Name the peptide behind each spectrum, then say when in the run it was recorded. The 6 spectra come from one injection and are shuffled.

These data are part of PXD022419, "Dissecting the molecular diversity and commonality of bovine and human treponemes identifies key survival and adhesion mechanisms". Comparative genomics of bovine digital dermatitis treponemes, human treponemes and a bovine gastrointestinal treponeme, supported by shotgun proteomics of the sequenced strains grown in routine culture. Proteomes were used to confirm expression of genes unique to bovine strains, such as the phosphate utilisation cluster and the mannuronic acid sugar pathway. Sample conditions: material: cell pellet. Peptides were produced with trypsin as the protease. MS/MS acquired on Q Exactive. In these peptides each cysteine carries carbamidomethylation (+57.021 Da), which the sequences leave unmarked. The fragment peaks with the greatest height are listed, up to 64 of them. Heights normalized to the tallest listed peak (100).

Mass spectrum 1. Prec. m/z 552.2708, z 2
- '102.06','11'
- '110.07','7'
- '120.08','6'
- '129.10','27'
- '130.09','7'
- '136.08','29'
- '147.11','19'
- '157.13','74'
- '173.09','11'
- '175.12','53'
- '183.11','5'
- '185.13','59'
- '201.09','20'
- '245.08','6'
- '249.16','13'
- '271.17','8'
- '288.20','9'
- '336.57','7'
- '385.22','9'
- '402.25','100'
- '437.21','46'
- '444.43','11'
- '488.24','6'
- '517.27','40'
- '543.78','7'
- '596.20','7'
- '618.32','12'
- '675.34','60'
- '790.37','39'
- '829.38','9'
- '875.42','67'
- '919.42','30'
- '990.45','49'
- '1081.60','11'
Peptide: IAEDGTN[Deamidated]NIR
Est. probability: 98%
Assigned peaks:
imm. E: 102.06
a2: 157.13
internal-AE-CO: 173.09
y1: 175.12
b2: 185.13
internal-AE: 201.09
internal-ED: 245.08
y2-NH3: 271.17
y2: 288.20
y3-NH3: 385.22
y3: 402.25
y4: 517.27
y5: 618.32
y6: 675.34
y7: 790.37
y8: 919.42
y9: 990.45
Recorded at 24.9 min

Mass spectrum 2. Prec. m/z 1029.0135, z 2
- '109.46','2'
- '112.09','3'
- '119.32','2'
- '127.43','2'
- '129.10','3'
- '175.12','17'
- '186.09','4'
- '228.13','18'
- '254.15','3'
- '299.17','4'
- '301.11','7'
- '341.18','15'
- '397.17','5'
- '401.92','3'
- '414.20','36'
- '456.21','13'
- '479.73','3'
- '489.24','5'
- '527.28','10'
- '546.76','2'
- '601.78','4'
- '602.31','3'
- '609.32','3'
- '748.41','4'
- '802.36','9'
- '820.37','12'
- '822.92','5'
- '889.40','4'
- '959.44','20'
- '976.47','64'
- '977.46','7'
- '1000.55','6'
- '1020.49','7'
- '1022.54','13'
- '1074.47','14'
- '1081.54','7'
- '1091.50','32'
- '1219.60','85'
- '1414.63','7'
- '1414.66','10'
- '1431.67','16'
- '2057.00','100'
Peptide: LNADIVPDKN[Deamidated]GNMTQNRR
Est. probability: 98%
Assigned peaks:
imm. R-NH3: 112.09
y1: 175.12
internal-NA: 186.09
b2: 228.13
b3: 299.17
internal-NAD: 301.11
internal-PDK: 341.18
b4-NH3: 397.17
b4: 414.20
internal-PDKN[Deamidated]: 456.21
b5: 527.28
y10-NH3²⁺: 601.78
b6-NH3: 609.32
y8-NH3: 959.44
y8: 976.47
prec-NH3²⁺: 1020.49
y9-NH3: 1074.47
b10: 1081.54
y9: 1091.50
y10: 1219.60
y12-NH3: 1414.66
y12: 1431.67
Recorded at 32.7 min

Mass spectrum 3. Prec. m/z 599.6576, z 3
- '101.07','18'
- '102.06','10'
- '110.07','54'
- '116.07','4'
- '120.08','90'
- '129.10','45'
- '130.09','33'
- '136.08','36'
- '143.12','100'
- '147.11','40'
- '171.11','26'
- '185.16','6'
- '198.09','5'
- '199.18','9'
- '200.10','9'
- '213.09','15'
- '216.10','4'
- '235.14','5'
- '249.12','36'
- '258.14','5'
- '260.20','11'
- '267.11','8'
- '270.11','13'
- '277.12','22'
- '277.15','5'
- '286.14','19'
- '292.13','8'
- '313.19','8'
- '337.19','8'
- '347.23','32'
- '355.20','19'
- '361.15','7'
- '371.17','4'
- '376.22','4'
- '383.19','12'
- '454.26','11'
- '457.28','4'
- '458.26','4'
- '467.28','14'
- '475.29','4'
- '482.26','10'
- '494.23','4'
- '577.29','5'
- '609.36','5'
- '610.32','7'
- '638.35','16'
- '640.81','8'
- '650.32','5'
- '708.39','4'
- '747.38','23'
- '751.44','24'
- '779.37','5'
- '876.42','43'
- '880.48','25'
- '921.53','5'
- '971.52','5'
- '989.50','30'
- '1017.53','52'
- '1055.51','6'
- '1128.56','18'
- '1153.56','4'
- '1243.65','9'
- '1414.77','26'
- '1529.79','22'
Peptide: AVPN[Deamidated]GLVQHELYQSLK
Est. probability: 95%
Assigned peaks:
imm. Q: 101.07
imm. E: 102.06
imm. H: 110.07
y1-H2O: 129.10
y1-NH3: 130.09
imm. Y: 136.08
a2: 143.12
y1: 147.11
b2: 171.11
internal-QS-H2O: 198.09
internal-PN[Deamidated]: 213.09
internal-QS: 216.10
y2: 260.20
internal-HE: 267.11
internal-PN[Deamidated]G: 270.11
internal-LY: 277.15
internal-N[Deamidated]GL: 286.14
internal-YQ: 292.13
y3: 347.23
a4: 355.20
y6²⁺: 376.22
b4: 383.19
y4-H2O: 457.28
y4-NH3: 458.26
y4: 475.29
internal-PN[Deamidated]GLV: 482.26
internal-PN[Deamidated]GLVQ: 610.32
y5: 638.35
y6: 751.44
y7: 880.48
y8: 1017.53
y9-NH3: 1128.56
y12: 1414.77
y13: 1529.79
Recorded at 53.7 min

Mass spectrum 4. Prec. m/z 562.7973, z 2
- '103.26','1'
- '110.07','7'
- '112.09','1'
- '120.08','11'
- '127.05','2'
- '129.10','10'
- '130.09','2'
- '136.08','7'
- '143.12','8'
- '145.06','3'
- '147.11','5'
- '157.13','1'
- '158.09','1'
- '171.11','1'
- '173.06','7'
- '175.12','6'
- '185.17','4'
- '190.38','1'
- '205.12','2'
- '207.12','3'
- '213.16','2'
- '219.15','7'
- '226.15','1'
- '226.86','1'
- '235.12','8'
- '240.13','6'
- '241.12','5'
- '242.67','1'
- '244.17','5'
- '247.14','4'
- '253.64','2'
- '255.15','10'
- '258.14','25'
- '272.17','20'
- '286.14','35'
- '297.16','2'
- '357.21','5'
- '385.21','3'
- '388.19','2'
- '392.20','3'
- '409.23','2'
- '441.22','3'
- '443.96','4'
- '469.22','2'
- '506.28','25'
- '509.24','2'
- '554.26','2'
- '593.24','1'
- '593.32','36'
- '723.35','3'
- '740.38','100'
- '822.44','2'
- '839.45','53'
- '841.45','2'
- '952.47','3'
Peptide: N[Deamidated]GIVFSPHPR
Est. probability: 98%
Assigned peaks:
imm. H: 110.07
imm. R-NH3: 112.09
imm. F: 120.08
internal-GI-CO: 143.12
a2: 145.06
y1-NH3: 158.09
internal-GI: 171.11
b2: 173.06
y1: 175.12
internal-IV-CO: 185.17
internal-PH-CO: 207.12
internal-IV: 213.16
internal-VF-CO: 219.15
internal-PH: 235.12
internal-VF: 247.14
y2-NH3: 255.15
a3: 258.14
y2: 272.17
b3: 286.14
y5²⁺: 297.16
a4: 357.21
b4: 385.21
y3-NH3: 392.20
y3: 409.23
internal-FSPH: 469.22
y4: 506.28
y5: 593.32
y6-NH3: 723.35
y6: 740.38
y7-NH3: 822.44
y7: 839.45
Recorded at 39.9 min

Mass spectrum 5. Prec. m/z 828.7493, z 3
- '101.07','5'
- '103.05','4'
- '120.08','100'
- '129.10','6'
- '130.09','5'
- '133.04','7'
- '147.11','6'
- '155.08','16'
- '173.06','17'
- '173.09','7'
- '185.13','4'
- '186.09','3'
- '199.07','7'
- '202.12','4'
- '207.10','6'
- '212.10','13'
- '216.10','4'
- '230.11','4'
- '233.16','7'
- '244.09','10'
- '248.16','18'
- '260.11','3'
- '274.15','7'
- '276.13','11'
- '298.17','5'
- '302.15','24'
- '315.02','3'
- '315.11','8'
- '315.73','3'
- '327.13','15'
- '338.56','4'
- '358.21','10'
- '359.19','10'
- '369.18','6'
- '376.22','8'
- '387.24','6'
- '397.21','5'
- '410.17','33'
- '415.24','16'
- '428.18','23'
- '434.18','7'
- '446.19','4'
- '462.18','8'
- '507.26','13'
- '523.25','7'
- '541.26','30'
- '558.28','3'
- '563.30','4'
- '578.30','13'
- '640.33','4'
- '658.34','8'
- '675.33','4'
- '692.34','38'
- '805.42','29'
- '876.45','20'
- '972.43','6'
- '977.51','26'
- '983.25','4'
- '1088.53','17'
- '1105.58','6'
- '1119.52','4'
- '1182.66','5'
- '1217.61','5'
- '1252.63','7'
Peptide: N[Deamidated]GATTIVCPGFLFQTAINAMQTK
Est. probability: 99%
Assigned peaks:
imm. Q: 101.07
imm. F: 120.08
y1-H2O: 129.10
y1-NH3: 130.09
imm. C(cam): 133.04
y1: 147.11
internal-PG: 155.08
b2: 173.06
internal-AT: 173.09
internal-AI: 185.13
internal-NA: 186.09
internal-QT-H2O: 212.10
a3: 216.10
internal-QT: 230.11
b3: 244.09
y2: 248.16
internal-VC: 260.11
internal-FQ: 276.13
internal-PGF: 302.15
internal-CPG: 315.11
b4-H2O: 327.13
y3-H2O: 358.21
y3-NH3: 359.19
y3: 376.22
internal-PGFL: 415.24
b5-H2O: 428.18
b5: 446.19
internal-CPGF: 462.18
y4: 507.26
b6-H2O: 541.26
y5: 578.30
b7-H2O: 640.33
b7: 658.34
y6: 692.34
y7: 805.42
y8: 876.45
b10: 972.43
y9: 977.51
y10-NH3: 1088.53
y10: 1105.58
b11: 1119.52
y11: 1252.63
Recorded at 92.6 min

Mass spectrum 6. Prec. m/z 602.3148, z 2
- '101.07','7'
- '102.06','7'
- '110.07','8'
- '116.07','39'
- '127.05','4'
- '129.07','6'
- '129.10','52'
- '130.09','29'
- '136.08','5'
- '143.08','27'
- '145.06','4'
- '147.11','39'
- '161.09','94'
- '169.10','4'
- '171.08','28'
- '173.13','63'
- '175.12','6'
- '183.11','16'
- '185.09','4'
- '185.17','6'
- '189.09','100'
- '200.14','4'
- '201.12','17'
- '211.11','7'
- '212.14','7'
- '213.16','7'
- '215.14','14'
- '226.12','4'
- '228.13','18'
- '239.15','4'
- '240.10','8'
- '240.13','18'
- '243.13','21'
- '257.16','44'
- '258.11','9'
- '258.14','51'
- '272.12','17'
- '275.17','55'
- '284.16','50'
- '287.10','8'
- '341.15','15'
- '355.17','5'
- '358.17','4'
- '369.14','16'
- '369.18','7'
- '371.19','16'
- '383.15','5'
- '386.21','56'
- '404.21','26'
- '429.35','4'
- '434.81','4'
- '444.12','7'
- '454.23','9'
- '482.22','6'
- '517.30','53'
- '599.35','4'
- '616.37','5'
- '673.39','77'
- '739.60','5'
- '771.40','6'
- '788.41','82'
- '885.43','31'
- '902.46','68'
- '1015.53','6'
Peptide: TSLNN[Deamidated]GVLEQK
Est. probability: 99%
Assigned peaks:
imm. Q: 101.07
imm. E: 102.06
y1-H2O: 129.10
y1-NH3: 130.09
y1: 147.11
a2: 161.09
b2-H2O: 171.08
internal-SL-CO: 173.13
internal-SL-H2O: 183.11
internal-VL-CO: 185.17
b2: 189.09
internal-LN-CO: 200.14
internal-SL: 201.12
internal-VL: 213.16
internal-LE-CO: 215.14
internal-LN: 228.13
internal-EQ-H2O: 240.10
internal-LE: 243.13
y2-H2O: 257.16
internal-EQ: 258.11
y2-NH3: 258.14
internal-N[Deamidated]GV: 272.12
y2: 275.17
b3-H2O: 284.16
internal-NN[Deamidated]G: 287.10
internal-LEQ: 371.19
y3-H2O: 386.21
y3: 404.21
y4: 517.30
y5: 616.37
y6: 673.39
y7: 788.41
y8-NH3: 885.43
y8: 902.46
y9: 1015.53
Recorded at 35.0 min